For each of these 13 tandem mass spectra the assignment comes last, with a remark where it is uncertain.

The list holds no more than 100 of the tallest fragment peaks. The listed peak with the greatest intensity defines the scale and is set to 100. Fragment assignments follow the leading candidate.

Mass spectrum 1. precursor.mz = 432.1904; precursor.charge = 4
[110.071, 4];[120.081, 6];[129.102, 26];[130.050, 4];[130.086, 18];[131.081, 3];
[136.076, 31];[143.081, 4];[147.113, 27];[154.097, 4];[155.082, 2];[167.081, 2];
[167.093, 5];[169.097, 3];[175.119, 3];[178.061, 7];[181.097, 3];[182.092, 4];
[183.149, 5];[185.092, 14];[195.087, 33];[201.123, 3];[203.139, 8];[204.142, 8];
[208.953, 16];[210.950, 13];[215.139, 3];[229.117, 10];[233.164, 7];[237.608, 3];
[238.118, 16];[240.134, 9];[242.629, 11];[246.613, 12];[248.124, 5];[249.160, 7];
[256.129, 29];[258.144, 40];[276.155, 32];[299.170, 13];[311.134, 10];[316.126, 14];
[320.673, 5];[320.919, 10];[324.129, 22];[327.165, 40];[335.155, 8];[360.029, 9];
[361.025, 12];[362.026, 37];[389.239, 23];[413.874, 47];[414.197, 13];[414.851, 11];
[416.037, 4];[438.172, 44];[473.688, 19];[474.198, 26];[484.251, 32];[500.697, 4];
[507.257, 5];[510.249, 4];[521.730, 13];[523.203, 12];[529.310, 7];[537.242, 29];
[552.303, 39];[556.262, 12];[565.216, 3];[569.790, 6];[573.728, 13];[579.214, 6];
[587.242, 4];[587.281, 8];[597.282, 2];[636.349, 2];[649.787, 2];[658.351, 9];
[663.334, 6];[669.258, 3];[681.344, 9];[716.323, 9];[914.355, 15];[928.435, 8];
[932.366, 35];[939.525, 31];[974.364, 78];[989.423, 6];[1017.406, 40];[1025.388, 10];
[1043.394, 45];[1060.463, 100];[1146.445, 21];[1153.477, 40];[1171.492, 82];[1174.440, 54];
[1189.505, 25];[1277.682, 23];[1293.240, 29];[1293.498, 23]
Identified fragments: nothing assigned
Putative peptide: no reliable match

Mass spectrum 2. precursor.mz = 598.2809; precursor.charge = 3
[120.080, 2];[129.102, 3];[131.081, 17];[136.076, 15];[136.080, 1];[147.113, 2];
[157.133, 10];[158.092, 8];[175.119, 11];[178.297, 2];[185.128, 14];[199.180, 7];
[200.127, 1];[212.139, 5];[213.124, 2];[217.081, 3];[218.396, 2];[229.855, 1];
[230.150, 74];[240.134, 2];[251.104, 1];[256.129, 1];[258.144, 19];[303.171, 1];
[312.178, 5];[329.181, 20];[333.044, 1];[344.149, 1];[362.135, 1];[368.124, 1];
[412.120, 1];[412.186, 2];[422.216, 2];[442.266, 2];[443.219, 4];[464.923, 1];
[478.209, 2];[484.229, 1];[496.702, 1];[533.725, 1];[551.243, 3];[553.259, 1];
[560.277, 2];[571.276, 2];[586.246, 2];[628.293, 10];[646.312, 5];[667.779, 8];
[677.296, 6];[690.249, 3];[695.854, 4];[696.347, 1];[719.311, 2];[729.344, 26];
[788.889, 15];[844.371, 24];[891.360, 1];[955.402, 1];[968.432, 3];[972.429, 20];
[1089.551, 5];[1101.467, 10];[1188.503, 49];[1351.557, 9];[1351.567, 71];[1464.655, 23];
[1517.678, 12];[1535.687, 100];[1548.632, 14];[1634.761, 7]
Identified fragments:
175.12,y1 +R
312.18,y2 +H
443.22,y3 +M
571.28,y4 +Q
628.29,y5 +G
729.34,y6 +T
844.37,y7 +D
972.43,y8 +Q
1101.47,y9 +E
551.24,y9++
1188.50,y10 +S
1351.57,y11 +Y
1464.66,y12 +I
1535.69,y13 +A
1634.76,y14 +V
258.14,b2 +[Carbamidomethyl]-TV
329.18,b3 +A
442.27,b4 +I
158.09,y1-NH3
955.40,y8-NH3
478.21,y8-NH3++
586.25,y10-NH3++
667.78,y11-NH3++
1517.68,y13-H2O
240.13,b2-H2O
131.08,a1
230.15,a2
157.13,int. AI-CO
185.13,int. AI
217.08,int. SE
251.10,int. YS
136.08,imm Y
Putative peptide: [Carbamidomethyl]-TVAIYSEQDTGQMHR
Reliability: more likely than not, 80%

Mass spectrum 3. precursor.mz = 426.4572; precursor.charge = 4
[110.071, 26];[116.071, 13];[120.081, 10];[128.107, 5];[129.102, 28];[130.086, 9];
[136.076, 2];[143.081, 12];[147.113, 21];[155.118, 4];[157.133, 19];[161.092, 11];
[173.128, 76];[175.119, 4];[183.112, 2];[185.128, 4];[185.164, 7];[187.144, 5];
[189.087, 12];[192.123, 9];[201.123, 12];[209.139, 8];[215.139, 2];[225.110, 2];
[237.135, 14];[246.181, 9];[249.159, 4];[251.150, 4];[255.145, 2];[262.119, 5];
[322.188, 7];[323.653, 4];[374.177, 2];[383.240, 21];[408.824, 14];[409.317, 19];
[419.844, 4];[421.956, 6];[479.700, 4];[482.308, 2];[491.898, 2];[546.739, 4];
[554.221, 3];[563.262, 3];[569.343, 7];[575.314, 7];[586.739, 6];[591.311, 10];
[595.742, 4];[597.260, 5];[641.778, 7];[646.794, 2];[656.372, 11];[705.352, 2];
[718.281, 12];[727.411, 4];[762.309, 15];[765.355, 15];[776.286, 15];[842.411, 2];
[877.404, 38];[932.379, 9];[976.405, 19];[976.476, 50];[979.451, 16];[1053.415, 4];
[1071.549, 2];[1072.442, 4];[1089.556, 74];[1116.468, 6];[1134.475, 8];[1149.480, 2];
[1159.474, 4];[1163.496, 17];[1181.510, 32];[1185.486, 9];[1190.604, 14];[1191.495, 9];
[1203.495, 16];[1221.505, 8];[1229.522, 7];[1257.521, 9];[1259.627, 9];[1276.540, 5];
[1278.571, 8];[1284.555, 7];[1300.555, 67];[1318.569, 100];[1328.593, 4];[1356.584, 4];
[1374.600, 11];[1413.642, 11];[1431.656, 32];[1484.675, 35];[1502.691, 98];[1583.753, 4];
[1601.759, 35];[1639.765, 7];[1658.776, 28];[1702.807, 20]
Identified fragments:
147.11,y1 +K
246.18,y2 +V
383.24,y3 +H
192.12,y3++
482.31,y4 +V
569.34,y5 +S
656.37,y6 +S
727.41,y7 +A
979.45,y9 +VD[Cation:Ca]
1181.51,y11 +SD
1318.57,y12 +H
1431.66,y13 +I
1502.69,y14 +A
1601.76,y15 +V
201.12,b2 +TV
976.41,b9
1134.48,b11 +AS
1221.51,b12 +S
129.10,y1-H2O
130.09,y1-NH3
1163.50,y11-H2O
1300.56,y12-H2O
1413.64,y13-H2O
1484.68,y14-H2O
1583.75,y15-H2O
183.11,b2-H2O
479.70,b9-H2O++
1116.47,b11-H2O
1203.50,b12-H2O
173.13,a2
421.96,p-H2O++++
1702.81,p
157.13,int. AI-CO
185.13,int. AI
209.14,int. VH-CO
237.14,int. VH
251.15,int. IH
322.19,int. AIH
110.07,imm H
Putative peptide: TVAIHSDVDASSVHVK, carrying a calcium ion in place of two protons (+37.947 Da) at an undetermined site
Reliability: highly likely, 90%

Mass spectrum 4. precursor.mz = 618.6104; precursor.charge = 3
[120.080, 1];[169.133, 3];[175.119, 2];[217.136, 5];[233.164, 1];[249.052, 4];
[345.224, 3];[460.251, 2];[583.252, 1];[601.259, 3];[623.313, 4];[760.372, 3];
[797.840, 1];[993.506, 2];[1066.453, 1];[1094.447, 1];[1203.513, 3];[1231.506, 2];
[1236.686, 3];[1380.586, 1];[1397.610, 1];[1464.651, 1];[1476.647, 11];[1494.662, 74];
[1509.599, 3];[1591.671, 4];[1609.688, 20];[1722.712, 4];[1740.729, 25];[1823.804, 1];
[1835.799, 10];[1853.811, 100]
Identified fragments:
175.12,y1 +R
345.22,y3 +VA
460.25,y4 +D
623.31,y5 +Y
760.37,y6 +H
1397.61,y12
1494.66,y13 +P
1609.69,y14 +D
1740.73,y15 +M
1094.45,b10
1231.51,b11 +H
1509.60,b13 +YD
1380.59,y12-NH3
1476.65,y13-H2O
1722.71,y15-H2O
217.14,a2
1066.45,a10
1203.51,a11
1853.81,p
Putative peptide: IMDPNIVGSEHYDVAR plus a calcium ion in place of two protons (+37.947 Da), site not determined
Reliability: highly likely, 90%

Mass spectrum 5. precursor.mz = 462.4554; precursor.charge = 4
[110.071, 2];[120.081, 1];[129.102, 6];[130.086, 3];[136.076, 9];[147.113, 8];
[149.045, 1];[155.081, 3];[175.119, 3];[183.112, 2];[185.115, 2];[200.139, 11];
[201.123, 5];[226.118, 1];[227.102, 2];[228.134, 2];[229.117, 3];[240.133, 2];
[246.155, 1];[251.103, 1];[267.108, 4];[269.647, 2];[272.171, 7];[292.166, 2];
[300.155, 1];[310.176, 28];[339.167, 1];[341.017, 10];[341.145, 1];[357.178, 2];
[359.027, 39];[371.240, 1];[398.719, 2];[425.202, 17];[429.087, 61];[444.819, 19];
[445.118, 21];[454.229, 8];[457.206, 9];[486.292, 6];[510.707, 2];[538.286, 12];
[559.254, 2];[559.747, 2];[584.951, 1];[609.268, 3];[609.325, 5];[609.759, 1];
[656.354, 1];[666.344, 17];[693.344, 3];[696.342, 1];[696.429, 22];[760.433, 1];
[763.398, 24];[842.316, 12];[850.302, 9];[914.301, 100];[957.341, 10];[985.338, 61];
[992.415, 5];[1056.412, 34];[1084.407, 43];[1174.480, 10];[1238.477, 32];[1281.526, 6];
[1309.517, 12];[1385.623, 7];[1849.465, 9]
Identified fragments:
147.11,y1 +K
310.18,y2 +Y
425.20,y3 +D
538.29,y4 +L
269.65,y4++
609.33,y5 +A
666.34,y6 +G
763.40,y7 +P
914.30,b8
985.34,b9 +A
1084.41,b10 +V
1238.48,b12 +PG
1309.52,b13 +A
129.10,y1-H2O
130.09,y1-NH3
292.17,y2-H2O
155.08,b2-CH4SO
850.30,b8-CH4SO
1174.48,b12-CH4SO
957.34,a9
1056.41,a10
1281.53,a13
201.12,int. LD-CO
226.12,int. PGA
229.12,int. LD
300.16,int. ALD
357.18,int. GALD
454.23,int. PGALD
136.08,imm Y
Putative peptide: M[Oxidation]APYQGPDAVPGALDYK with a calcium ion in place of two protons (+37.947 Da) (unlocalised)
Reliability: highly likely, 90%

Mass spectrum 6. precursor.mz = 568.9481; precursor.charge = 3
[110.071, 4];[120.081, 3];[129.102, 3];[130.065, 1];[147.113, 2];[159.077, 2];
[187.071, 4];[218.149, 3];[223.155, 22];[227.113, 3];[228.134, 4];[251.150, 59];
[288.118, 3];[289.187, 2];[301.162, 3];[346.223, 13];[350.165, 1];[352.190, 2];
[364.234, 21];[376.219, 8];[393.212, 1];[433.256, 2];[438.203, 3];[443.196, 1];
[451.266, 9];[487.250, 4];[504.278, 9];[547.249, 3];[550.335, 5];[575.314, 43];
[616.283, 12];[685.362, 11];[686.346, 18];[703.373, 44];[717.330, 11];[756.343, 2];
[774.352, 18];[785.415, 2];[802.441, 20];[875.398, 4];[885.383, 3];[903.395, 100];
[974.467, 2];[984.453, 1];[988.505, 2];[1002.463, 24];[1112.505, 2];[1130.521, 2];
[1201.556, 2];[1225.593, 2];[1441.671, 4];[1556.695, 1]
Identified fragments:
147.11,y1 +K
218.15,y2 +A
289.19,y3 +A
376.22,y4 +S
504.28,y5 +Q
575.31,y6 +A
703.37,y7 +Q
352.19,y7++
802.44,y8 +V
988.51,y10 +GE
301.16,b2 +[Carbamidomethyl]-SR
616.28,b4 +WE
717.33,b5 +T
774.35,b6 +G
903.40,b7 +E
1002.46,b8 +V
1130.52,b9 +Q
1201.56,b10 +A
129.10,y1-H2O
685.36,y7-H2O
686.35,y7-NH3
785.42,y8-NH3
393.21,y8-NH3++
350.17,b5-H2O++
756.34,b6-H2O
885.38,b7-H2O
443.20,b7-H2O++
984.45,b8-H2O
1112.51,b9-H2O
875.40,a7
974.47,a8
159.08,int. TG
187.07,int. GE
228.13,int. VQ
288.12,int. ETG
Putative peptide: [Carbamidomethyl]-SRWETGEVQAQSAAK
Reliability: more likely than not, 65%
Other possibilities: SRWE[Carbamidomethyl]TGEVQAQSAAK [less likely, 5%]

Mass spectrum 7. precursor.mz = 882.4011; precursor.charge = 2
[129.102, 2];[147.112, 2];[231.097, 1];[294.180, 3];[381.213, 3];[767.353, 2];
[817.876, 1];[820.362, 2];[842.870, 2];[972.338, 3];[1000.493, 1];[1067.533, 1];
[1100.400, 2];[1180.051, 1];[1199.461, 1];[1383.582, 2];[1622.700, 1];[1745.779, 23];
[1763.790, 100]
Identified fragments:
147.11,y1 +K
294.18,y2 +F
381.21,y3 +S
767.35,y14++
817.88,y15++ +T
231.10,b2 +ET
972.34,b9
1100.40,b10 +Q
1199.46,b11 +V
1383.58,b13 +IA
129.10,y1-H2O
1763.79,p
Putative peptide: ETTDTDTADQVIASFK, carrying a sodium ion in place of a proton (+21.982 Da) at an undetermined site
Reliability: about even, 40%

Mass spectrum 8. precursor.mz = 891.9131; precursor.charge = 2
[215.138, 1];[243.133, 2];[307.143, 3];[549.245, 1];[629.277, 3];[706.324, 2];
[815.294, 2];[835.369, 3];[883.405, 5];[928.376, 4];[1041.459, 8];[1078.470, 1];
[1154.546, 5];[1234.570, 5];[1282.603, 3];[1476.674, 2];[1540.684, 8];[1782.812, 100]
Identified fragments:
307.14,y2 +C[Carbamidomethyl]K
549.25,y4 +QN
815.29,y6 +ED[Cation:Na]
928.38,y7 +L
1041.46,y8 +I
1154.55,y9 +I
1282.60,y10 +Q
706.32,y11++ +E
1540.68,y12 +E
835.37,y13++ +E
243.13,b2 +LE
629.28,b5 +EEQ
1234.57,b10
1476.67,b12 +QN
215.14,a2
883.41,p-NH3++
1782.81,p
Putative peptide: LEEEQIILEDQNC[Carbamidomethyl]K plus a sodium ion in place of a proton (+21.982 Da), site not determined
Reliability: highly likely, 90%

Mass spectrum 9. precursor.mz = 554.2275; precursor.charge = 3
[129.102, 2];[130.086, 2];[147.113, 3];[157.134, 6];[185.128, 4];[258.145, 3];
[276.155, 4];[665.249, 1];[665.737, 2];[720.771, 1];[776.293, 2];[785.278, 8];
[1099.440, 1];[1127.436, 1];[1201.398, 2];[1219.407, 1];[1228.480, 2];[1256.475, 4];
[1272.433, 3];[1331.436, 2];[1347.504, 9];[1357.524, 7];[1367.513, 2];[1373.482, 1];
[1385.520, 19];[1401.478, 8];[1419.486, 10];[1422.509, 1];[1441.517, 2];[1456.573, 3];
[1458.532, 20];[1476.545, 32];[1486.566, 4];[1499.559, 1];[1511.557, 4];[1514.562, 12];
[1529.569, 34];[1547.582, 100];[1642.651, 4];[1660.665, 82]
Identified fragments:
147.11,y1 +K
276.16,y2 +E
1476.55,y12
1547.58,y13 +A
185.13,b2 +IA
1127.44,b10
1256.48,b11 +E
1385.52,b12 +E
1514.56,b13 +E
129.10,y1-H2O
130.09,y1-NH3
258.15,y2-H2O
1458.53,y12-H2O
1529.57,y13-H2O
1367.51,b12-H2O
157.13,a2
1099.44,a10
1228.48,a11
1357.52,a12
1486.57,a13
1660.67,p
Putative peptide: IAEC[Carbamidomethyl]SSQLAEEEEK and a calcium ion in place of two protons (+37.947 Da), position not fixed by the fragments
Reliability: about even, 40%

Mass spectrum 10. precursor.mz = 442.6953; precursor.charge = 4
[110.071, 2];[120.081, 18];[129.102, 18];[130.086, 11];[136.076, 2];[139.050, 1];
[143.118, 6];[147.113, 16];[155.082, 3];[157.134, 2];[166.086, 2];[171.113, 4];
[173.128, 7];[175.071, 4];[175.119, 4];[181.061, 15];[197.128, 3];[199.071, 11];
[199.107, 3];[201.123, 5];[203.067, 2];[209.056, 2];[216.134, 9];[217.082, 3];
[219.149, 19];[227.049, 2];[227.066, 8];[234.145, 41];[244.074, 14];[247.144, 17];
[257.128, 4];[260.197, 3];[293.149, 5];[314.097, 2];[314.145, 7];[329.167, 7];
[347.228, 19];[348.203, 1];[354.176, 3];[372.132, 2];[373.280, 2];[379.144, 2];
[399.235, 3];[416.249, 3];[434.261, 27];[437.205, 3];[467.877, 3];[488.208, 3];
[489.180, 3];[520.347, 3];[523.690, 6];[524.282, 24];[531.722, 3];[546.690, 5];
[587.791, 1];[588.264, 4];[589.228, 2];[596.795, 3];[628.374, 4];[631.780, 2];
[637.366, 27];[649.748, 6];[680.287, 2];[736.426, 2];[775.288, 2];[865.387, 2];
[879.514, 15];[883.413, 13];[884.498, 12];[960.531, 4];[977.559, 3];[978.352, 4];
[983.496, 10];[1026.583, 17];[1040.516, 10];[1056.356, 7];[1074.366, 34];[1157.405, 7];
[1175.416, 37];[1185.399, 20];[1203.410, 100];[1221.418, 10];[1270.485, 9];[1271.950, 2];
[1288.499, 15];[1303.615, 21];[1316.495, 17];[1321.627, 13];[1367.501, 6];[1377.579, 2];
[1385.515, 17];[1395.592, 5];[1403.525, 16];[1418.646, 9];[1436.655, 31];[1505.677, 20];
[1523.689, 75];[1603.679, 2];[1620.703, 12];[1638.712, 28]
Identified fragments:
147.11,y1 +K
234.15,y2 +S
347.23,y3 +L
434.26,y4 +S
596.80,y10++
1321.63,y11 +E
1436.66,y12 +D
1523.69,y13 +S
1638.71,y14 +D
546.69,b9++
1221.42,b10 +E
129.10,y1-H2O
130.09,y1-NH3
216.13,y2-H2O
416.25,y4-H2O
587.79,y10-H2O++
1303.62,y11-H2O
1418.65,y12-H2O
1505.68,y13-H2O
1620.70,y14-H2O
227.07,b2-H2O
314.10,b3-H2O
1074.37,b9-H2O
1203.41,b10-H2O
1316.50,b11-H2O
1403.53,b12-H2O
217.08,a2
173.13,int. LS-CO
175.07,int. DS-CO
201.12,int. LS
203.07,int. DS
110.07,imm H
Putative peptide: EDSDEVHLEELSLSK with a calcium ion in place of two protons (+37.947 Da); the site is not settled
Reliability: highly likely, 90%

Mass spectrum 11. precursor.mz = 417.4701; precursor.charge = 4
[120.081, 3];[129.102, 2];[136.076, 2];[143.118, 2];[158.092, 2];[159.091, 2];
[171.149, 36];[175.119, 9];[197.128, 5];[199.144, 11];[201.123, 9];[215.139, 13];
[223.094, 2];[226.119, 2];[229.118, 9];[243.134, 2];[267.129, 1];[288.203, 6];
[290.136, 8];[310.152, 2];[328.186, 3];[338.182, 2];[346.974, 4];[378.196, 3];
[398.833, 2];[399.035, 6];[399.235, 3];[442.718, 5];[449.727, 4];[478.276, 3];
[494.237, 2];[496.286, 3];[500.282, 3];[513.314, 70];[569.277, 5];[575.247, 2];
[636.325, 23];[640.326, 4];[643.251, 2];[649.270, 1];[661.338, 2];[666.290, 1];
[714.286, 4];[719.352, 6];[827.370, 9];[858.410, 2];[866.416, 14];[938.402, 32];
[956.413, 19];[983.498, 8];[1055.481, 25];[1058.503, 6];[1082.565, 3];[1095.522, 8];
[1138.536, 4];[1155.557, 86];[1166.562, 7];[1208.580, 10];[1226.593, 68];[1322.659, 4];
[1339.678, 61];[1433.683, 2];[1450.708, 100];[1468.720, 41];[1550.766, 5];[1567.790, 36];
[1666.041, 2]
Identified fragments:
175.12,y1 +R
288.20,y2 +L
513.31,y4 +PQ
666.29,y5 +D[Cation:Ca]
494.24,y8++ +AHL
1058.50,y9 +A
1155.56,y10 +P
1226.59,y11 +A
1339.68,y12 +I
1468.72,y13 +E
1567.79,y14 +V
199.14,b2 +VV
328.19,b3 +E
158.09,y1-NH3
399.24,y3-NH3
496.29,y4-NH3
1138.54,y10-NH3
569.28,y10-H2O++
1208.58,y11-H2O
1322.66,y12-NH3
661.34,y12-H2O++
1450.71,y13-H2O
1550.77,y14-NH3
171.15,a2
201.12,int. VE-CO
215.14,int. EI-CO
226.12,int. PQ
229.12,int. VE
243.13,int. EI
643.25,int. PAAHLD[Cation:Ca]
Putative peptide: VVEIAPAAHLDPQLR with a calcium ion in place of two protons (+37.947 Da) (unlocalised)
Reliability: highly likely, 90%

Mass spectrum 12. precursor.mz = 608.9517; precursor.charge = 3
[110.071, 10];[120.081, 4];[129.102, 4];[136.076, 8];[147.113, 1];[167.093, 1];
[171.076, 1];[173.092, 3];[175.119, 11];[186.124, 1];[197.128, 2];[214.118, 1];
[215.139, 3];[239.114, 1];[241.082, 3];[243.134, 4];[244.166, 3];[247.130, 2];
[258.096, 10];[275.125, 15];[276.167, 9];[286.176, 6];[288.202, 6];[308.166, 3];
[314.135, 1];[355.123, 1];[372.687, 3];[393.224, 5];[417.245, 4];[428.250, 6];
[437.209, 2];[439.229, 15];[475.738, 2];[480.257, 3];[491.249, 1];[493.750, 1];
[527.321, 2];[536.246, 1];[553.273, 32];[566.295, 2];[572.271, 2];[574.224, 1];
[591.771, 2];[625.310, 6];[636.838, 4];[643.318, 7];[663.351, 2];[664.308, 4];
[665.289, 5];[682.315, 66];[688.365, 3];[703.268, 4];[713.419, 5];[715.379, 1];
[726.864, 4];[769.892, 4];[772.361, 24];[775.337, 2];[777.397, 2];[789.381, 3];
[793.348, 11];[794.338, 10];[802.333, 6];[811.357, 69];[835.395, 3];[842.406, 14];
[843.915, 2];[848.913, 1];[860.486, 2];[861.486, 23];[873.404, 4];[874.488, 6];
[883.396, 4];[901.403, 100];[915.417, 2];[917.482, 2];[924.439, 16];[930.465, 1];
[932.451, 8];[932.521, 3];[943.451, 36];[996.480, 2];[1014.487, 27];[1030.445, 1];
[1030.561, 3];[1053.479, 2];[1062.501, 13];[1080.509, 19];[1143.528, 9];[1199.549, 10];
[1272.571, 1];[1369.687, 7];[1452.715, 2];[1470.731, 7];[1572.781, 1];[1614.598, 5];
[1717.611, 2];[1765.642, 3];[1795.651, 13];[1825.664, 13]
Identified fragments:
175.12,y1 +R
276.17,y2 +T
439.23,y3 +Y
553.27,y4 +N
682.32,y5 +E
811.36,y6 +E
924.44,y7 +L
1053.48,y8 +E
591.77,y9++ +E
393.22,b3 +VVH[Carbamidomethyl]
480.26,b4 +S
643.32,b5 +Y
772.36,b6 +E
901.40,b7 +E
1014.49,b8 +L
1143.53,b9 +E
572.27,b9++
1272.57,b10 +E
775.34,b12++ +NY
536.25,y4-NH3
664.31,y5-H2O
665.29,y5-NH3
793.35,y6-H2O
794.34,y6-NH3
625.31,b5-H2O
883.40,b7-H2O
996.48,b8-H2O
873.40,a7
215.14,int. EL-CO
243.13,int. EL
574.22,int. H[Carbamidomethyl]SYE
110.07,imm H
136.08,imm Y
Putative peptide: VVH[Carbamidomethyl]SYEELEENYTR
Reliability: about even, 60%
Other possibilities: [Carbamidomethyl]-VVHSYEELEENYTR [less likely, 15%]

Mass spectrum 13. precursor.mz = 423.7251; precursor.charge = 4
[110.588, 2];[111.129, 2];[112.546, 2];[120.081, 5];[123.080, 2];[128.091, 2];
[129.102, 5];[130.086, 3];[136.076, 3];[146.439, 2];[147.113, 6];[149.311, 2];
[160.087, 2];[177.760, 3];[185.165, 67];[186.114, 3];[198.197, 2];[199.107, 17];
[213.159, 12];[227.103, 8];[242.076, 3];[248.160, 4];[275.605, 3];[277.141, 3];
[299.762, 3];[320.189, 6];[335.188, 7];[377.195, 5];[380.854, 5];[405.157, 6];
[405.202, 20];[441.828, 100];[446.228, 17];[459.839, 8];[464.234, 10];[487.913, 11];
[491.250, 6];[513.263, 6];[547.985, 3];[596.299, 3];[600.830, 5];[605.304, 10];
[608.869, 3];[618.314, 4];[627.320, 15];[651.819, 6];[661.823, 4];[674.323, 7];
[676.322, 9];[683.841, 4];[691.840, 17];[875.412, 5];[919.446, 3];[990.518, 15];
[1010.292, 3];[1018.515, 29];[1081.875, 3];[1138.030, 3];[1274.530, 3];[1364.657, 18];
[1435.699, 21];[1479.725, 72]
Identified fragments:
147.11,y1 +K
248.16,y2 +T
335.19,y3 +S
464.23,y4 +E
627.32,y11++
691.84,y12++ +E
1479.73,y13 +P
213.16,b2 +LV
919.45,b8
1018.52,b9 +V
129.10,y1-H2O
130.09,y1-NH3
446.23,y4-H2O
618.31,y11-H2O++
1364.66,y12-H2O
185.17,a2
990.52,a9
199.11,int. PE-CO
227.10,int. PE
Putative peptide: LVPELDTIVPLESTK, carrying a calcium ion in place of two protons (+37.947 Da) at an undetermined site
Reliability: highly likely, 90%

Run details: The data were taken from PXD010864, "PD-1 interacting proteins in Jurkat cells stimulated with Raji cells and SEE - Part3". Sample source (organism): Homo sapiens. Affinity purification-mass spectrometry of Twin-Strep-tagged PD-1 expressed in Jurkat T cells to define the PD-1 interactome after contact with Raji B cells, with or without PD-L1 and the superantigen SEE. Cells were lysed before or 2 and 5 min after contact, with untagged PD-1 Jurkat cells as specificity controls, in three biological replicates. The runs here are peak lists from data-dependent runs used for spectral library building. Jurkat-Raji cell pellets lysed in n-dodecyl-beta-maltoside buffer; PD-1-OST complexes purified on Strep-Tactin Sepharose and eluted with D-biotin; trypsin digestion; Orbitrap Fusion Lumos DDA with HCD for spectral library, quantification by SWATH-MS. Enzyme used for proteolysis: trypsin. The experiment used Orbitrap Fusion Lumos as its mass spectrometer. Fragment m/z values are singly charged equivalents where a charge could be assigned, and as recorded otherwise.